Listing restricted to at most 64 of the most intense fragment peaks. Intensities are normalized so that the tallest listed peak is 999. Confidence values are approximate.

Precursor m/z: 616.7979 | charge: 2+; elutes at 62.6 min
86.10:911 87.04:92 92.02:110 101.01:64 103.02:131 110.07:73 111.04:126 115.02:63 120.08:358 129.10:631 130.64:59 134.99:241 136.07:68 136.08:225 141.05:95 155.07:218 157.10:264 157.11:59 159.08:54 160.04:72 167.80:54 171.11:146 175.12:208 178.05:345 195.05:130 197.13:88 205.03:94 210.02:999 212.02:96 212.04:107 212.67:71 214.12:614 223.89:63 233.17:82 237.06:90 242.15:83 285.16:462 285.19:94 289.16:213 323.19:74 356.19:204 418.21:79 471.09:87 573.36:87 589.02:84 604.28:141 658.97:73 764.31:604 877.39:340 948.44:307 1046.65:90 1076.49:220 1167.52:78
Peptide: (+43.01)-LGAAIC(+57.02)WENR - low, 45% or (+43.01)-IGAAIC(+57.02)WENR - low, 45%
Precursor neutral mass: 1231.581 Da
Marked peaks for the leading candidate: 175.12 y1; 289.16 y2; 418.21 y3; 604.28 y4; 764.31 y5; 877.39 y6; 948.44 y7; 1076.49 y9; 157.10 b1; 214.12 b2; 285.16 b3; 356.19 b4; 157.11 y1-H2O; 129.10 a1; 86.10 immonium L/I

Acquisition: The sample derives from Arabidopsis thaliana. Recorded for this sample: strain: Col-0; material: seedlings; time: 2 weeks old. Protease: trypsin. Fragmentation: HCD; instrument: Q Exactive.